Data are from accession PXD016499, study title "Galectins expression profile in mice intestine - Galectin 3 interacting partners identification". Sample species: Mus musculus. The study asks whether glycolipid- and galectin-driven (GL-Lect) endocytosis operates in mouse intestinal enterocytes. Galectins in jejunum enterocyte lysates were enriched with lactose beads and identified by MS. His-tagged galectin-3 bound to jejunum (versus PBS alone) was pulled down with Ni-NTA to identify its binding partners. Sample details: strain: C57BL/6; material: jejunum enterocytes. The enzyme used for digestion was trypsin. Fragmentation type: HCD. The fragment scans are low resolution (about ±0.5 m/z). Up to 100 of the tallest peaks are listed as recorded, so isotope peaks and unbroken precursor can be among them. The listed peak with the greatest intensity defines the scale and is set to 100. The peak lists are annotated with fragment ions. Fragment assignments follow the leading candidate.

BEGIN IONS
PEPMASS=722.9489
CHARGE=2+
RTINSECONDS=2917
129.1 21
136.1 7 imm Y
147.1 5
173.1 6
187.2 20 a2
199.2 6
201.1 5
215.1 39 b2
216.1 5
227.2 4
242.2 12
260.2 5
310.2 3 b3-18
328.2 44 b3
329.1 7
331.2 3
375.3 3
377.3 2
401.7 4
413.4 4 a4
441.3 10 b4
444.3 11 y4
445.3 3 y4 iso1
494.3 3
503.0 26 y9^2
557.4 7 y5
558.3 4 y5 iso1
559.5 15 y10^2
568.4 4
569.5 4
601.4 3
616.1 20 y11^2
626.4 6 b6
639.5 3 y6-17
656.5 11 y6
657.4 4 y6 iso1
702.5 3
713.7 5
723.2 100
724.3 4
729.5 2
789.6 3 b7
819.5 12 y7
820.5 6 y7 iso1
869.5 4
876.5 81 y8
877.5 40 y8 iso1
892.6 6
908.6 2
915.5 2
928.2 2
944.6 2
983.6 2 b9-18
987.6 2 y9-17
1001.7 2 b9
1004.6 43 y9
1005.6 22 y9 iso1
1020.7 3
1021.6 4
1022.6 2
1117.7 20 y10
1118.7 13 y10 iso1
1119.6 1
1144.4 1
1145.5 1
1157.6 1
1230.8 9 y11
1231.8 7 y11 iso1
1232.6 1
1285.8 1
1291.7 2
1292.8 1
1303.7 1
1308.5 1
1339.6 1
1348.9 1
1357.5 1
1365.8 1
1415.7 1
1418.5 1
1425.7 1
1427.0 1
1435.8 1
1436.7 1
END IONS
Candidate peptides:
#1 TIIIKGYVLPTAR 0.99
Modifications: none; Theoretical neutral mass: 1443.8813 Da; Error: +1.3 ppm; Matched intensity: 66%; Bonds covered: 8 of 12; From protein: Galectin-4 (Lgals4, Q8K419); Residues: 211-223; Precursor neutral mass: 1443.883 Da